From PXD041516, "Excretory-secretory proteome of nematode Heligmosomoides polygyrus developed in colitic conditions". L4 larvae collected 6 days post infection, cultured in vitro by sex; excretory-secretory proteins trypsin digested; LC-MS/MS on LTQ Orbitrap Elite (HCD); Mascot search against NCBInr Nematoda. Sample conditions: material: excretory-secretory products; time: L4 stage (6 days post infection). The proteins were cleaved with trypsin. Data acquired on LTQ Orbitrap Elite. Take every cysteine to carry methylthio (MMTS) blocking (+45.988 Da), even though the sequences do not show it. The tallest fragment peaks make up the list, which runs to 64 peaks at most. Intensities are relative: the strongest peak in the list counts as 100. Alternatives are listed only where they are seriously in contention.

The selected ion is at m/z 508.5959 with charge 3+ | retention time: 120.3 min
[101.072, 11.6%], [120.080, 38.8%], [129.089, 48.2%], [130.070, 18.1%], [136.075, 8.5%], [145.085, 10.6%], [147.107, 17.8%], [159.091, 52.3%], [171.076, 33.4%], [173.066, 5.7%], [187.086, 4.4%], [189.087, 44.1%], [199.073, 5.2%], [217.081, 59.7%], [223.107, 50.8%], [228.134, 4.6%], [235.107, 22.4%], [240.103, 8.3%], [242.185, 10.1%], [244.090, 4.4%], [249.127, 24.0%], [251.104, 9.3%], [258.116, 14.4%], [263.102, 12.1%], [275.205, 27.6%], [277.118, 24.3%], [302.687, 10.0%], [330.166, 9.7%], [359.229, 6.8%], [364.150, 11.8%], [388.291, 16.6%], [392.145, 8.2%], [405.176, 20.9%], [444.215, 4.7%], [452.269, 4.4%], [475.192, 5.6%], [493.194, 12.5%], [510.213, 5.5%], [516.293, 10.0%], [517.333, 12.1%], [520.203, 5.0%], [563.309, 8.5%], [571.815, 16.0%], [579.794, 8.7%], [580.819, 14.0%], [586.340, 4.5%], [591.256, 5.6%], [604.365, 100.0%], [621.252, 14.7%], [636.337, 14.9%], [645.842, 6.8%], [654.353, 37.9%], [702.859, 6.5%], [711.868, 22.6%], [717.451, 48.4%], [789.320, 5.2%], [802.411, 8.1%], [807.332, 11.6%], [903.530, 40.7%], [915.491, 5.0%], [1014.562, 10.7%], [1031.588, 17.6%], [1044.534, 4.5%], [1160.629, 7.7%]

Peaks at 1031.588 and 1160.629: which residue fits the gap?
A residue mass of 129.043, that of glutamate (E), matches the observed gap of 129.041.

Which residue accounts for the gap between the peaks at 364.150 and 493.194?
With a residue mass of 129.043, glutamate (E) matches the gap of 129.044.

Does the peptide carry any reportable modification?
No, none to report.

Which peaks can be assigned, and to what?
- y2 +KK, 275.205
- y3 +I, 388.291
- y4 +E, 517.333
- y5 +S, 604.365
- y5^2, 302.687
- y6 +L, 717.451
- y6^2, 359.229
- y7 +W, 903.530
- y7^2, 452.269
- y8 +Q, 1031.588
- y8^2, 516.293
- y9 +E, 1160.629
- y9^2, 580.819
- y10^2 +F, 654.353
- y11^2 +D, 711.868
- b2 +TD, 217.081
- b3 +F, 364.150
- b4 +E, 493.194
- b5 +Q, 621.252
- b6 +W, 807.332
- y8-17, 1014.562
- y9-18^2, 571.815
- y10-17^2, 645.842
- y11-18^2, 702.859
- b2-18, 199.073
- b6-18, 789.320
- a2, 189.087
- internal-DF-28, 235.107
- internal-IK, 242.185
- internal-DF, 263.102
- internal-FE, 277.118
- internal-LSE, 330.166
- internal-DFE, 392.145
- internal-FEQ, 405.176
- internal-DFEQ, 520.203
- internal-FEQW, 591.256
- immonium Q, 101.072
- immonium F, 120.080
- immonium W, 159.091

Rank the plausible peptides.
TDFEQWLSEIKK
Est. probability: 99%

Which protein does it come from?
DUF148 domain-containing protein (HPBE_LOCUS13276, A0A183FXJ2), residues 141 to 152.